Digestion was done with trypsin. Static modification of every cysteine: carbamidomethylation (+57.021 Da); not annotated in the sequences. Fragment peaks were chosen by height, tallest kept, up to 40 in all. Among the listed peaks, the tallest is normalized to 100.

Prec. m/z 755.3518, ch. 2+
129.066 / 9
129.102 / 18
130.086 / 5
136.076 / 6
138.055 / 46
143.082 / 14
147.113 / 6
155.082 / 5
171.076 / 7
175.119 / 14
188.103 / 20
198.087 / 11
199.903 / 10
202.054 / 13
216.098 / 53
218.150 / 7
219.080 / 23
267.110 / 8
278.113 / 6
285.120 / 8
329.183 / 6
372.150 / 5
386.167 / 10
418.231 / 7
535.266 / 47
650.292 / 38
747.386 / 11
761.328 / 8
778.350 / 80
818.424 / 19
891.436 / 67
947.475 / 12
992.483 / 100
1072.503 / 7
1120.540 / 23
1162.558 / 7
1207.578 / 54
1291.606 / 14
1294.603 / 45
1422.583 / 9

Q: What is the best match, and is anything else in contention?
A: NTSSQTIQDSCLR - 0.99

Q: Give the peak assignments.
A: 175.12: y1, 188.10: a2, 198.09: b2-H2O, 216.10: b2, 285.12: b3-H2O, 372.15: b4-H2O, 535.27: y4, 650.29: y5, 761.33: y6-NH3, 778.35: y6, 891.44: y7, 992.48: y8, 1120.54: y9, 1207.58: y10, 1294.60: y11

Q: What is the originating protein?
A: Protein CASC3 (A0A5K4F2I5), residues 2129 to 2141 (shared; other genes: 1).

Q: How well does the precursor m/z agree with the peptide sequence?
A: The error is +0.1 ppm, given a calculated m/z of 755.3517.

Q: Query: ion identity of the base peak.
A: Identity of m/z 992.483: y8 - the last 8 residues (TIQDSCLR), charge 1+.

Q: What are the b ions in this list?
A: b2.